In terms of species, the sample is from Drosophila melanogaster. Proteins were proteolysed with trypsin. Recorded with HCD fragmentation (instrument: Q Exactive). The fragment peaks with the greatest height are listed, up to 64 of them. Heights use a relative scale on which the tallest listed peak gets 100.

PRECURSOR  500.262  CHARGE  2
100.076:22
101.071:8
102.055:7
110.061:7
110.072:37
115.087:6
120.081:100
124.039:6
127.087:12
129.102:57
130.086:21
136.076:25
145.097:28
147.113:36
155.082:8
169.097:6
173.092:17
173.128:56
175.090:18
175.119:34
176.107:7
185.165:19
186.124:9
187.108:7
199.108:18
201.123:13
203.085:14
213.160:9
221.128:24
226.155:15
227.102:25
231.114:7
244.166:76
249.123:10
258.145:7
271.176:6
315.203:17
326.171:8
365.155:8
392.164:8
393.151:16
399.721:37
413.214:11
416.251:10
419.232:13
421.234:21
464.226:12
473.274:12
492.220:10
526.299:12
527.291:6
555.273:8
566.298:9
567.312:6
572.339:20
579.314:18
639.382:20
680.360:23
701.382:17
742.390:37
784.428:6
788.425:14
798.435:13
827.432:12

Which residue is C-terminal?
That is lysine (K).

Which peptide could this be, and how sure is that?
ATFTYTAPK [99%]

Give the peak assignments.
- imm F, 120.081
- y2, 244.166
- y1-H2O, 129.102
- y1, 147.113
- a2, 145.097
- imm Y, 136.076
- y6, 680.360
- y1-NH3, 130.086
- y5, 579.314
- b2, 173.092
- y3, 315.203
- y2-H2O, 226.155
- y7, 827.432
- y4, 416.251
- b2-H2O, 155.082

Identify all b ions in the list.
b2.

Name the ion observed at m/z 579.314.
m/z 579.314 is identified as y5, representing the last 5 residues (YTAPK), charge 1+.

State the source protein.
Methionine--tRNA ligase, cytoplasmic (MetRS, Q8MRS4), residues 231 to 239.

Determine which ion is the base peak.
m/z 120.081 is assigned as imm F, that is, the immonium ion of phenylalanine.